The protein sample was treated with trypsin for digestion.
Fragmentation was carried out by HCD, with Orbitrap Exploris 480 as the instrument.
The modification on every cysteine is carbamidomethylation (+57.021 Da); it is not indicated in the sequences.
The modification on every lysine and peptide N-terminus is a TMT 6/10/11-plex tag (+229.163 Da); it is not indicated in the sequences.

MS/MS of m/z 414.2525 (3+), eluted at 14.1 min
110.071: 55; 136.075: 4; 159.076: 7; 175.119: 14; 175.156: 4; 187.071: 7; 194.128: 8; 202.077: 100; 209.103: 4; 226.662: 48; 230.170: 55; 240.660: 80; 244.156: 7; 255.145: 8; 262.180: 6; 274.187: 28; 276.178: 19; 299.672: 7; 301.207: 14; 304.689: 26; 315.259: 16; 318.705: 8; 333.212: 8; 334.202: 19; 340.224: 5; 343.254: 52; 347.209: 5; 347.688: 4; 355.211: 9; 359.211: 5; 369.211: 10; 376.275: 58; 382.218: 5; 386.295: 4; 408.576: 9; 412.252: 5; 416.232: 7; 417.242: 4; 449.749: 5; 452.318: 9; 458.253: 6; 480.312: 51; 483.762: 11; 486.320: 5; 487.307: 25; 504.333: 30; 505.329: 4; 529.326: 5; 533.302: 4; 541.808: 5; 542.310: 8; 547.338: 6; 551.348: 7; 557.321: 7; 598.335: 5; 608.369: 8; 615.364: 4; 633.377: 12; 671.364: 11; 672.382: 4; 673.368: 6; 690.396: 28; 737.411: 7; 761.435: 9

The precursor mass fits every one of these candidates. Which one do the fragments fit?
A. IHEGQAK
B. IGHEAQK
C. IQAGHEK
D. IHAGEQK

(D)
Matched ions (b and y): 6 for A, 6 for B, 3 for C and 15 for D.

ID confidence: 0.99
Peaks accounted for: 110.071 Imm-H; 159.076 int(GE-CO); 187.071 int(GE); 209.103 int(HA); 230.170 tag ion; 240.660 b_2(2+); 244.156 y_2-NH3(2+); 276.178 b_3(2+); 304.689 b_4(2+); 315.259 a_1; 343.254 b_1; 369.211 b_5(2+); 376.275 y_1; 408.576 parent-NH3(3+); 449.749 y_6(2+); 452.318 a_2; 480.312 b_2; 486.320 y_2-H2O; 487.307 y_2-NH3; 504.333 y_2; 551.348 b_3; 608.369 b_4; 615.364 y_3-H2O; 633.377 y_3; 672.382 y_4-H2O; 673.368 y_4-NH3; 690.396 y_4; 737.411 b_5; 761.435 y_5